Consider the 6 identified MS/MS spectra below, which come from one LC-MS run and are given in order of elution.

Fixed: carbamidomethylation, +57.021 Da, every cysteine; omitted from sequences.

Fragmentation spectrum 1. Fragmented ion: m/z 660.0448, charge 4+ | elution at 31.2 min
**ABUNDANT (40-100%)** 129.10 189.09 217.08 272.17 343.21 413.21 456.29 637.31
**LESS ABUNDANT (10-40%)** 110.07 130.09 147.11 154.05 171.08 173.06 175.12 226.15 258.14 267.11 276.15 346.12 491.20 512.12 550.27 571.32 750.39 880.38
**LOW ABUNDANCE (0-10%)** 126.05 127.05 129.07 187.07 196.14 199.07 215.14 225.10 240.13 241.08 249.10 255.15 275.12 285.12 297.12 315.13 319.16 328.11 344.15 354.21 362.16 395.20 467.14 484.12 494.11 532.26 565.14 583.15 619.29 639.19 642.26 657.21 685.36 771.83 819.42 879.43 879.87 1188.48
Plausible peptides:
- SEEPKQEEEREQGSDEISHHEK | high
Fragment annotation: 147.11 [y1], 276.15 [y2], 413.21 [y3], 550.27 [y4], 637.31 [y5], 319.16 [y5^2+], 750.39 [y6], 879.43 [y7], 217.08 [b2], 346.12 [b3], 879.87 [b15^2+], 129.10 [y1-H2O], 130.09 [y1-NH3], 258.14 [y2-H2O], 395.20 [y3-H2O], 532.26 [y4-H2O], 619.29 [y5-H2O], 199.07 [b2-H2O], 328.11 [b3-H2O], 189.09 [a2], 225.10 [internal SH], 226.15 [internal PK], 249.10 [internal HE-H2O], 267.11 [internal HE], 275.12 [internal HH], 297.12 [internal EQG-H2O], 315.13 [internal EQG], 344.15 [internal SHH-H2O], 354.21 [internal PKQ], 362.16 [internal SHH], 491.20 [internal SHHE], 110.07 [imm(H)], 880.38 [b15^2+ isotope]

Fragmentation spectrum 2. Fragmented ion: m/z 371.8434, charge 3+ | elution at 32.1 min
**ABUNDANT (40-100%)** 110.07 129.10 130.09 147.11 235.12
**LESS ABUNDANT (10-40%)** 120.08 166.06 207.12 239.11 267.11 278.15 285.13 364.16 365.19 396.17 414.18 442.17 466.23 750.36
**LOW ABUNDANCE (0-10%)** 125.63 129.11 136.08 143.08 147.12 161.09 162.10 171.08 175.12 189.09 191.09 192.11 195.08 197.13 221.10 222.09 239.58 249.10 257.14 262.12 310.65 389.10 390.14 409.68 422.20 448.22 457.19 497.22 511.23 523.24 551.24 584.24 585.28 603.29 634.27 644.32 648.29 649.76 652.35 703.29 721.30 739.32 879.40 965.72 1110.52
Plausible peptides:
- PHEFHTSMK | very high
Fragment annotation: 147.11 [y1], 278.15 [y2], 365.19 [y3], 466.23 [y4], 603.29 [y5], 750.36 [y6], 879.40 [y7], 235.12 [b2], 364.16 [b3], 511.23 [b4], 648.29 [b5], 129.10 [y1-H2O], 130.09 [y1-NH3], 448.22 [y4-H2O], 585.28 [y5-H2O], 409.68 [b7-H2O^2+], 207.12 [a2], 161.09 [internal TS-CO], 171.08 [internal TS-H2O], 189.09 [internal TS], 221.10 [internal HT-H2O], 239.11 [internal HT], 249.10 [internal HE-H2O], 257.14 [internal FH-CO], 267.11 [internal HE], 285.13 [internal FH], 396.17 [internal HEF-H2O], 414.18 [internal HEF], 457.19 [internal HTSM], 551.24 [internal HEFH], 110.07 [imm(H)], 120.08 [imm(F)]

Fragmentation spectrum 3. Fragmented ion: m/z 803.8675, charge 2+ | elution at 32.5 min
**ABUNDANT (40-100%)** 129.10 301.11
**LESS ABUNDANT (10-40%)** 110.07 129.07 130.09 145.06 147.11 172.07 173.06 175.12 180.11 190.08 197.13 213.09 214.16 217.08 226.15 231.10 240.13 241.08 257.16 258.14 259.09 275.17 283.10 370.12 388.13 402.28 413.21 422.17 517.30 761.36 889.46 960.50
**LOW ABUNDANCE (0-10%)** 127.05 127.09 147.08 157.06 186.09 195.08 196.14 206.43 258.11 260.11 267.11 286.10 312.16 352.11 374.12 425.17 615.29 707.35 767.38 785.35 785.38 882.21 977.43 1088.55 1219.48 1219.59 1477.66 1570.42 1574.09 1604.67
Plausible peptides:
- EEEMQAKEDELQK | very high
Fragment annotation: 147.11 [y1], 275.17 [y2], 517.30 [y4], 761.36 [y6], 889.46 [y7], 960.50 [y8], 1088.55 [y9], 1219.59 [y10], 1477.66 [y12], 259.09 [b2], 388.13 [b3], 1219.48 [b10], 129.10 [y1-H2O], 130.09 [y1-NH3], 257.16 [y2-H2O], 258.14 [y2-NH3], 615.29 [y5-NH3], 241.08 [b2-H2O], 370.12 [b3-H2O], 231.10 [a2], 374.12 [internal EDE]

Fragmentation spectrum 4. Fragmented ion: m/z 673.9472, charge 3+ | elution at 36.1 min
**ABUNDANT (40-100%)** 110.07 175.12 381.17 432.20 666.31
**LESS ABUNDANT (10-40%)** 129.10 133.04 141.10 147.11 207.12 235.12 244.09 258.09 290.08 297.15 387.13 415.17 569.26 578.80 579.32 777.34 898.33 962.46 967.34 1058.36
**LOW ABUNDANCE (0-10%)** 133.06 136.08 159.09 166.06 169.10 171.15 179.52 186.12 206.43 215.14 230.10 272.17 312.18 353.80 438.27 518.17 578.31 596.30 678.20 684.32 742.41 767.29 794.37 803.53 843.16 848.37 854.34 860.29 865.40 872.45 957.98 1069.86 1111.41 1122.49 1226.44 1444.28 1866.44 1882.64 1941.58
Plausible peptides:
- WGHPCEMCPAQPHPCR | very high
Fragment annotation: 175.12 [y1], 432.20 [y3], 569.26 [y4], 666.31 [y5], 794.37 [y6], 865.40 [y7], 962.46 [y8], 1122.49 [y9], 381.17 [b3], 767.29 [b6], 898.33 [b7], 1058.36 [b8], 415.17 [y3-NH3], 777.34 [y6-NH3], 141.10 [internal PA-CO], 169.10 [internal PA], 207.12 [internal HP-CO], 230.10 [internal PC-CO], 235.12 [internal HP], 258.09 [internal PC], 290.08 [internal CE], 297.15 [internal PAQ], 387.13 [internal PCE], 518.17 [internal PCEM], 678.20 [internal PCEMC], 110.07 [imm(H)], 133.04 [imm(C(cam))], 159.09 [imm(W)]

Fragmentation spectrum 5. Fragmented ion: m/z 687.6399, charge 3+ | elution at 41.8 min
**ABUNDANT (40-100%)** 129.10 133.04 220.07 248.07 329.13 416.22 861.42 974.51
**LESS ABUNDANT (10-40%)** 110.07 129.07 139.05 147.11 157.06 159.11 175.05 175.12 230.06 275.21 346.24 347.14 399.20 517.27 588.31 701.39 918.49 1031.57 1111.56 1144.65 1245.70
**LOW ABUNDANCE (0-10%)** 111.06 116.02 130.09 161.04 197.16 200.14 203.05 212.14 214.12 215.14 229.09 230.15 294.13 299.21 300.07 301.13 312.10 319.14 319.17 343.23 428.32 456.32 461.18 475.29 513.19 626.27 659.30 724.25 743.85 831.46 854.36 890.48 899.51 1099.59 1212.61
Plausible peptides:
- CSVNNGGCTHLCLATPGSR | very high
Fragment annotation: 175.12 [y1], 319.17 [y3], 416.22 [y4], 517.27 [y5], 588.31 [y6], 701.39 [y7], 861.42 [y8], 974.51 [y9], 1111.56 [y10], 1212.61 [y11], 743.85 [y14^2+], 248.07 [b2], 347.14 [b3], 461.18 [b4], 399.20 [y4-NH3], 230.06 [b2-H2O], 329.13 [b3-H2O], 133.04 [a1], 220.07 [a2], 319.14 [a3], 214.12 [internal VN], 229.09 [internal NN], 110.07 [imm(H)]

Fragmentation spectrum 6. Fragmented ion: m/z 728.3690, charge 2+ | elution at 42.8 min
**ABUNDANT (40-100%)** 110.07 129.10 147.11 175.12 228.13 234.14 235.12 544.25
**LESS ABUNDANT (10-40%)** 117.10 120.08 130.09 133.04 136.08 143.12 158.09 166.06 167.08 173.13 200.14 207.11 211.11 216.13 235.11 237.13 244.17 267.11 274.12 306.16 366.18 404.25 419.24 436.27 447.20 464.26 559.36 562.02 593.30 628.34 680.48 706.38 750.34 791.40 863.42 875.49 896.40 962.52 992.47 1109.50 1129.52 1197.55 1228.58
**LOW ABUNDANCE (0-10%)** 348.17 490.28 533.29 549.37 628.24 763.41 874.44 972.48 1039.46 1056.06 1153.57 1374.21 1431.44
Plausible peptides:
- VQVHELGCEGISK | very high
Fragment annotation: 147.11 [y1], 234.14 [y2], 404.25 [y4], 533.29 [y5], 750.34 [y7], 863.42 [y8], 992.47 [y9], 1129.52 [y10], 228.13 [b2], 464.26 [b4], 593.30 [b5], 706.38 [b6], 763.41 [b7], 1109.50 [b10], 129.10 [y1-H2O], 130.09 [y1-NH3], 216.13 [y2-H2O], 211.11 [b2-NH3], 200.14 [a2], 436.27 [a4], 237.13 [internal VH], 267.11 [internal HE], 348.17 [internal VHE-H2O], 366.18 [internal VHE], 110.07 [imm(H)], 133.04 [imm(C(cam))]

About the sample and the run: Sample source (organism): Homo sapiens. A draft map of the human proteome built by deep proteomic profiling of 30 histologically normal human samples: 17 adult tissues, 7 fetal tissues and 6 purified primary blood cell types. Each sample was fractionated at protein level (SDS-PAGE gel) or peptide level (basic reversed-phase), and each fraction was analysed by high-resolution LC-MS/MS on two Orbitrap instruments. The sample: clinical group: histologically normal; time: adult; material: rectum; extract: basic reversed-phase peptide fractionation; method: basic reversed-phase fractionation, LTQ Orbitrap Elite; fraction: 08. Dissociation method: HCD.